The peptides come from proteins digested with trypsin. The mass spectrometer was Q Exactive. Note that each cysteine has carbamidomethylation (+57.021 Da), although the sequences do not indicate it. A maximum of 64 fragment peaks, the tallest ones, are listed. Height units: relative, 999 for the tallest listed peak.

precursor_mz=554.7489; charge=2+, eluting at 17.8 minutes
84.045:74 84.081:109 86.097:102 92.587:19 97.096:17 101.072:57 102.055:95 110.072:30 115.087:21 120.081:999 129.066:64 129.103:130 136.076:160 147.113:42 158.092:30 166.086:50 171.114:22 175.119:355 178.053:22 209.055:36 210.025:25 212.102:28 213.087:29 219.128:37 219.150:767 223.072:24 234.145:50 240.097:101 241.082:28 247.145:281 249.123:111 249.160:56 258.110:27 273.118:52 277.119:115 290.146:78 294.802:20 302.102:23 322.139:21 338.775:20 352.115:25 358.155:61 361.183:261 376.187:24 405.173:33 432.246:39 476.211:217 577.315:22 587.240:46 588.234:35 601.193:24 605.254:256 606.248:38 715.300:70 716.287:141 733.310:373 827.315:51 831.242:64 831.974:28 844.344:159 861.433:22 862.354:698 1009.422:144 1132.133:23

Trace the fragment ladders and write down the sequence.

Taking the precursor at m/z 554.7489 with its charge of 2+, we get a neutral mass of 1107.483 Da.

y ions in order from the C-terminus, measured from water plus a proton (19.018):
y1 175.119: +156.101 = R
y2 290.146: +115.027 = D
y3 361.183: +71.037 = A
y4 476.211: +115.028 = D
y5 605.254: +129.043 = E
y6 733.310: +128.056 = Q
y7 862.354: +129.044 = E
y8 1009.422: +147.068 = F
How far from the last y ion to MH+? 99.07 = V

b series, read from the N-terminus, starting from a proton (1.007):
b2 247.145: +246.138 = a gap consistent with F + V
b3 376.187: +129.042 = E

The matched peptide reads VFEQEDADR and has a calculated mass of 1107.483 Da.

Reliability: 0.99
Fragment assignments:
* 84.045 = E-H2O immonium
* 101.072 = Q immonium
* 102.055 = E immonium
* 120.081 = F immonium
* 158.092 = y1-NH3
* 175.119 = y1
* 219.150 = a2
* 240.097 = internal EQ-H2O
* 247.145 = b2
* 249.123 = internal FE-CO
* 258.110 = internal EQ
* 273.118 = y2-NH3
* 277.119 = internal FE
* 290.146 = y2
* 358.155 = y6-H2O(2+)
* 361.183 = y3
* 376.187 = b3
* 476.211 = y4
* 587.240 = y5-H2O
* 605.254 = y5
* 715.300 = y6-H2O
* 716.287 = y6-NH3
* 733.310 = y6
* 844.344 = y7-H2O
* 862.354 = y7
* 1009.422 = y8